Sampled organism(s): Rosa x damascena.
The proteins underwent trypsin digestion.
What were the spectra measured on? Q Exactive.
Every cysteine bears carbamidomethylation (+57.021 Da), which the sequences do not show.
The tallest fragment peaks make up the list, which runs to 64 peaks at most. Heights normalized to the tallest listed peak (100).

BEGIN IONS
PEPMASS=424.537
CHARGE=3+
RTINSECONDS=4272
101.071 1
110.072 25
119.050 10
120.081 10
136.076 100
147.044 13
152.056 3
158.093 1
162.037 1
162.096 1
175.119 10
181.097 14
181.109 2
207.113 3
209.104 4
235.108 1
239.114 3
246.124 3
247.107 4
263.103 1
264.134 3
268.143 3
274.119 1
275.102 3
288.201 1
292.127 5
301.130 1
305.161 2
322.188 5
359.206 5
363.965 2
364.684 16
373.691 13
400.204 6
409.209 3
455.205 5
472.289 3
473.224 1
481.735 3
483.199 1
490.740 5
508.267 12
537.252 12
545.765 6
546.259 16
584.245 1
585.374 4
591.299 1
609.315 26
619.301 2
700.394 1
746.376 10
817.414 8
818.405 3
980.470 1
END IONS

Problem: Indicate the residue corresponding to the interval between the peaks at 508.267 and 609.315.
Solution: The distance between the peaks is 101.048, which fits the residue mass of threonine (T), 101.048.

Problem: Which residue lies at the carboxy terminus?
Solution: Arginine, R.

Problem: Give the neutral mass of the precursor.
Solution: That works out to 1270.589 Da: (m/z − 1.00728) × 3.

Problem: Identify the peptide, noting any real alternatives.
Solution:
  YQYAHTWFR (prob. 99%)

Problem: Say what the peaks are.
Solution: y1 (175.12) | y2 (322.19) | y3 (508.27) | y4 (609.32) | y4(2+) (305.16) | y5 (746.38) | y5(2+) (373.69) | y6 (817.41) | y6(2+) (409.21) | y7 (980.47) | y7(2+) (490.74) | b2 (292.13) | y1-NH3 (158.09) | y3-NH3(2+) (246.12) | y4-H2O (591.30) | y5-H2O(2+) (364.68) | y6-H2O(2+) (400.20) | y7-H2O(2+) (481.74) | y8-H2O(2+) (545.77) | y8-NH3(2+) (546.26) | b2-H2O (274.12) | b2-NH3 (275.10) | a2 (264.13) | internal-AH-CO (181.11) | internal-YA-CO (207.11) | internal-AH (209.10) | internal-YA (235.11) | internal-HT (239.11) | imm. Q (101.07) | imm. H (110.07) | imm. F (120.08) | imm. Y (136.08)

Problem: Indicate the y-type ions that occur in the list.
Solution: y1, y2, y3, y4, y5, y6 and y7.